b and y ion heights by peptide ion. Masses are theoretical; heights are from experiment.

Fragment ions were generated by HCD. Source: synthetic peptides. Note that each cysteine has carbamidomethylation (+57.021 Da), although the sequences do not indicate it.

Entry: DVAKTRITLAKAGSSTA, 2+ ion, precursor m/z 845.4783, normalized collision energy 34
191.103 28 y2
215.103 47 b2
286.140 19 b3
493.225 24 y6
599.369 24 b11(2+)
621.320 41 y7
634.888 90 b12(2+)
663.399 59 b13(2+)
671.383 24 b6
692.357 30 y8
750.431 30 b15(2+)
787.965 46 y16(2+)
800.954 31 b16(2+)
885.515 20 b8
998.599 54 b9
1069.636 100 b10
1197.731 72 b11
1268.769 16 b12
1276.722 19 y13

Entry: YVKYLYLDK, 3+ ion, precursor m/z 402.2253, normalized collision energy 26
147.113 45 y1
188.116 2 y3(2+)
262.140 87 y2
263.139 25 b2
269.647 13 y4(2+)
375.224 100 y3
391.234 17 b3
471.768 52 y7(2+)
472.268 27 b7(2+)
521.303 28 y8(2+)
538.287 99 y4
554.297 44 b4
651.371 29 y5
667.381 24 b5
814.435 87 y6
830.445 7 b6
942.529 8 y7
943.529 2 b7

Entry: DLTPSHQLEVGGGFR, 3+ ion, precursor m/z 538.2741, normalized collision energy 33
175.119 8 y1
229.118 71 b2
247.130 3 y5(2+)
296.664 4 y6(2+)
330.166 20 b3
379.209 7 y3
436.230 18 y4
493.252 100 y5
550.286 45 y10(2+)
592.320 55 y6
593.802 20 y11(2+)
642.328 76 y12(2+)
692.852 57 y13(2+)
721.363 40 y7
779.368 4 b7
834.447 40 y8
892.452 6 b8
962.505 34 y9
1021.495 10 b9
1099.564 5 y10
1186.596 6 y11

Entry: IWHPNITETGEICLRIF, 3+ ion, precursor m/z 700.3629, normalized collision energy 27
166.086 27 y1
279.170 10 y2
354.697 12 y5(2+)
435.271 13 y3
437.230 12 b3
548.355 8 y4
639.809 22 b11(2+)
708.386 100 y5
761.409 12 b6
821.470 44 y6
910.959 31 b15(2+)
950.513 12 y7
967.501 11 b16(2+)
991.500 13 b8
1007.534 27 y8
1108.582 25 y9
1149.569 10 b10
1278.611 34 b11

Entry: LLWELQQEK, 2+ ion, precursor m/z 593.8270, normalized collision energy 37
147.113 100 y1
227.175 34 b2
404.214 19 y3
532.273 21 y4
645.357 51 y5
774.399 57 y6
960.479 65 y7

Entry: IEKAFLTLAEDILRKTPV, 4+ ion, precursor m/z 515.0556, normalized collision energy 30
118.086 1 y1
215.139 65 y2
243.134 8 b2
295.171 1 b5(2+)
316.187 6 y3
351.713 3 b6(2+)
371.229 2 b3
402.237 4 b7(2+)
413.779 7 y7(2+)
418.919 3 y11(3+)
442.266 3 b4
444.282 1 y4
452.601 2 y12(3+)
471.293 8 y8(2+)
535.814 20 y9(2+)
571.332 100 y10(2+)
589.334 14 b5
605.696 7 y16(3+)
627.874 53 y11(2+)
648.710 6 y17(3+)
678.398 41 y12(2+)
702.419 9 b6
713.467 5 y6
734.940 7 y13(2+)
803.466 11 b7
808.475 4 y14(2+)
843.993 6 y15(2+)
941.578 5 y8
1070.620 4 y9
1141.658 9 y10

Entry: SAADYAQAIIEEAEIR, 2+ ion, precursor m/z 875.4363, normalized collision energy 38
159.076 69 b2
175.119 100 y1
230.114 30 b3
288.203 78 y2
345.140 48 b4
417.246 11 y3
488.283 42 y4
508.204 12 b5
617.325 48 y5
746.368 38 y6
859.452 89 y7
972.536 74 y8
1043.573 76 y9
1171.632 59 y10
1242.669 64 y11
1405.732 19 y12

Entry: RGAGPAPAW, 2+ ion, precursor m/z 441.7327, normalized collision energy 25
205.097 50 y1
214.130 1 b2
220.124 2 b5(2+)
255.643 5 b6(2+)
276.134 7 y2
285.167 1 b3
304.169 19 b7(2+)
339.688 2 b8(2+)
342.188 3 b4
373.187 45 y3
439.241 1 b5
444.224 1 y4
510.278 100 b6
541.277 1 y5
598.298 1 y6
607.331 1 b7
678.368 60 b8

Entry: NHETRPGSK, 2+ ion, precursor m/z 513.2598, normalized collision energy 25
147.113 14 y1
252.109 88 b2
381.152 24 b3
388.219 22 y4
440.207 6 b8(2+)
456.238 66 y8(2+)
482.199 3 b4
544.320 5 y5
638.300 18 b5
645.368 42 y6
774.410 100 y7

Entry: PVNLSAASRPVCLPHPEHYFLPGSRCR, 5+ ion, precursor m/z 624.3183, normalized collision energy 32
175.119 22 y1
197.128 46 b2
246.129 4 y3(2+)
311.171 45 b3
366.682 10 y6(2+)
423.224 5 y7(2+)
424.255 9 b4
431.549 15 y10(3+)
496.758 10 y8(2+)
497.277 5 b10(2+)
506.914 50 y12(3+)
511.287 6 b5
566.303 4 b16(3+)
578.290 17 y9(2+)
584.951 8 y14(3+)
626.827 6 b12(2+)
646.819 30 y10(2+)
709.358 5 b19(3+)
711.341 12 y11(2+)
732.357 28 y6
741.363 8 y18(3+)
758.381 10 b20(3+)
759.867 100 y12(2+)
800.425 9 b15(2+)
822.407 8 y20(3+)
828.397 7 y13(2+)
847.434 8 b23(3+)
869.766 20 y22(3+)
876.923 21 y14(2+)
898.776 57 y23(3+)
936.471 12 y24(3+)

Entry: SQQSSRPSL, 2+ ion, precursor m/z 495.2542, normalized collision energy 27
132.102 2 y1
216.098 50 b2
219.134 1 y2
316.187 10 y3
337.664 1 b6(2+)
344.156 5 b3
387.709 3 y7(2+)
431.188 1 b4
451.738 3 y8(2+)
472.288 3 y4
559.320 14 y5
646.352 49 y6
674.322 9 b6
774.410 100 y7
858.406 2 b8

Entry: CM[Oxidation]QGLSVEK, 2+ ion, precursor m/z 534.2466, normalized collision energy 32
147.113 62 y1
276.155 58 y2
308.073 63 b2
375.224 24 y3
380.714 1 y7(2+)
436.132 16 b3
454.231 9 y8(2+)
462.256 64 y4
493.153 18 b4
575.340 17 y5
606.237 12 b5
632.361 100 y6
693.269 10 b6
760.420 76 y7
907.455 16 y8
921.380 2 b8

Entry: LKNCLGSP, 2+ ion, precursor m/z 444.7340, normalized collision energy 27
116.071 100 y1
203.103 18 y2
242.186 7 b2
356.229 2 b3
373.208 5 y4
387.202 2 b7(2+)
516.260 4 b4
629.344 6 b5
686.365 7 b6
773.397 25 b7
775.377 9 y7